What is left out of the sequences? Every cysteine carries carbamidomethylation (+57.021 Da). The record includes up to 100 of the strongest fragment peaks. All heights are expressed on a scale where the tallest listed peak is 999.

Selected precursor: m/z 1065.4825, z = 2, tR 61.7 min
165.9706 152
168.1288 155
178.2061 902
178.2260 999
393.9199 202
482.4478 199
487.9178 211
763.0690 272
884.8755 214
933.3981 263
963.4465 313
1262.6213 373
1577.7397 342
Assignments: y8 963.4465, y10 +GK(+114.04) 1262.6213, y12 +WE 1577.7397
Peptide: NSSTYWEGK(+114.04)ADMETLQR [0.60]

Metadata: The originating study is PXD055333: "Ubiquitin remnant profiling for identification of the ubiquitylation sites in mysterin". Material from Homo sapiens was analysed. Sample conditions: strain: HEK293T; material: cells; genotype: mysterin RING finger mutant (H4014N) overexpression; extract: K-ε-GG ubiquitin remnant peptide enrichment. The sample was digested using trypsin. How were the spectra acquired? On Orbitrap Fusion Lumos, using HCD.